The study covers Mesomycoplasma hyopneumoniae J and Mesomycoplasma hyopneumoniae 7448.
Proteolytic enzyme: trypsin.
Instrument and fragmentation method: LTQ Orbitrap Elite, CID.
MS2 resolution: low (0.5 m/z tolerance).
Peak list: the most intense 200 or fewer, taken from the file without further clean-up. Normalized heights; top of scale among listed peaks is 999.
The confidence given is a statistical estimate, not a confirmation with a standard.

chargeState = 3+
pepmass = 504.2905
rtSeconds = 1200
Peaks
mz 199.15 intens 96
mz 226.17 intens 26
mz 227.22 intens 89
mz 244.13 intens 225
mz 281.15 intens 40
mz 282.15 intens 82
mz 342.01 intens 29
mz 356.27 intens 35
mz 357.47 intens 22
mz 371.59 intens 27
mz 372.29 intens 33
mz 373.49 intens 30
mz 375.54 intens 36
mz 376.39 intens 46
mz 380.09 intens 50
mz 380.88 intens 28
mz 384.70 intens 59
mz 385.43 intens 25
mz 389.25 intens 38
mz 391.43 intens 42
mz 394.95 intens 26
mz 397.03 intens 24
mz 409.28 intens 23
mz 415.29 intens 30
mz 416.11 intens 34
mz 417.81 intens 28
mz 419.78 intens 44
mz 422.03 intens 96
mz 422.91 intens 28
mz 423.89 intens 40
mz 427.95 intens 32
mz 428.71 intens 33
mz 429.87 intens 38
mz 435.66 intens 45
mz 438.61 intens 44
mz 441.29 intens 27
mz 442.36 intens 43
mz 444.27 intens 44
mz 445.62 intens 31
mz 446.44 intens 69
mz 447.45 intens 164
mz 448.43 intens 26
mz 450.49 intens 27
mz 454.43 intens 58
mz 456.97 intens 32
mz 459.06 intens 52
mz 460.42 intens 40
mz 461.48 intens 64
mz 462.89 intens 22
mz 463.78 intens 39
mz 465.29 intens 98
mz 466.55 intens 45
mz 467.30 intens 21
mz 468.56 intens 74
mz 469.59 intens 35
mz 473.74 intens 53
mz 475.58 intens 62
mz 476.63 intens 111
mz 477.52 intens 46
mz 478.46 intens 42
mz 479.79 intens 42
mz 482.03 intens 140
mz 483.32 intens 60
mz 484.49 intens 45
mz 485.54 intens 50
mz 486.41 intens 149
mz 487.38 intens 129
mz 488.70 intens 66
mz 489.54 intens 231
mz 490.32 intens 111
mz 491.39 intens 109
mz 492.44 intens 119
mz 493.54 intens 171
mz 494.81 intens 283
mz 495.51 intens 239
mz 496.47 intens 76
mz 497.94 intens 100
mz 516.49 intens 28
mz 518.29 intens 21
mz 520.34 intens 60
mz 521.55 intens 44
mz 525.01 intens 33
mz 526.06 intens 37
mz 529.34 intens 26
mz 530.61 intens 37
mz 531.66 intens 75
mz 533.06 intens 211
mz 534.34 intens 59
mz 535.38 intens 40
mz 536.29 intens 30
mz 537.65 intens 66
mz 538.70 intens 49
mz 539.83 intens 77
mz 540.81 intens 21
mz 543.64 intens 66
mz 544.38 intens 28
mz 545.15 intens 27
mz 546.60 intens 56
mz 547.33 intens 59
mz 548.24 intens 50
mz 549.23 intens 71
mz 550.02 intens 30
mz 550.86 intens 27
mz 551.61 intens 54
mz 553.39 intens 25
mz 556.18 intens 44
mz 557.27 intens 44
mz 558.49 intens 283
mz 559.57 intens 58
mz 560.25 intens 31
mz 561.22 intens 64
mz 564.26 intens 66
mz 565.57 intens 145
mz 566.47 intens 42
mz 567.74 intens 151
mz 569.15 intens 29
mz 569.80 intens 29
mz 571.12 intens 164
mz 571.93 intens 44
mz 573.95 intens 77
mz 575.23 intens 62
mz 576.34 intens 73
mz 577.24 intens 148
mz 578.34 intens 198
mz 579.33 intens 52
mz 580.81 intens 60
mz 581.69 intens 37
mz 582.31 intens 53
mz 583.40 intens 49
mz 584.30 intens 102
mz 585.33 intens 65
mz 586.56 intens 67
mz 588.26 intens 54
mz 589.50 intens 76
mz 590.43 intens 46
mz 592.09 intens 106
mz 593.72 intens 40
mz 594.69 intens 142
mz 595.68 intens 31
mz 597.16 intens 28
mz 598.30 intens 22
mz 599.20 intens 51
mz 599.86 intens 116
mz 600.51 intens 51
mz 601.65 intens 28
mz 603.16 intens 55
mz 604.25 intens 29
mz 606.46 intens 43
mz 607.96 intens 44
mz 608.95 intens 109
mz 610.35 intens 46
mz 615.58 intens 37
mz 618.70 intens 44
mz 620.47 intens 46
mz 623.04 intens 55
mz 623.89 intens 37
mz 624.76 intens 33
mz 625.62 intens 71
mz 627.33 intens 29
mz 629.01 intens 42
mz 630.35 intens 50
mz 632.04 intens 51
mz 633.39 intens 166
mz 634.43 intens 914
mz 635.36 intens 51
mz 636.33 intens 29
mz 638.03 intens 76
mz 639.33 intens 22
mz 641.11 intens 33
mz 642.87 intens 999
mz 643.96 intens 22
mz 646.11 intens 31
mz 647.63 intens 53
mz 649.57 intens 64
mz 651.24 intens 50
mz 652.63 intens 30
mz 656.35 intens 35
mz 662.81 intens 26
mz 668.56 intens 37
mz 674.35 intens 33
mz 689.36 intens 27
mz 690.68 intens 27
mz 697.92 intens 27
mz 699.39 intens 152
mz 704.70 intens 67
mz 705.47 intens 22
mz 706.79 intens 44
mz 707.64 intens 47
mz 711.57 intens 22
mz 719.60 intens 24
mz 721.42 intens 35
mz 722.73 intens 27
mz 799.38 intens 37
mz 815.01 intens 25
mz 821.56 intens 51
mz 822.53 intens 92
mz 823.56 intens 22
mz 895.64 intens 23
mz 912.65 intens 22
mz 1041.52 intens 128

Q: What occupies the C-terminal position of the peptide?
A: Lysine, i.e. K.

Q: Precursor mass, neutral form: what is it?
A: That works out to 1509.850 Da: (m/z − 1.00728) × 3.

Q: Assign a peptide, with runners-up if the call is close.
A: {"IIELNQLAEKDPK": 0.99}

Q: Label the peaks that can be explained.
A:
y(11)++ 642.87
b(11)++ 634.43
y(2) 244.13
y(10)++ 578.34
y(12)++ 699.39
b(10)++ 577.24
a(2) 199.15
b(2) 227.22

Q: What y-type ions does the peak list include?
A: y2, y10, y11 and y12.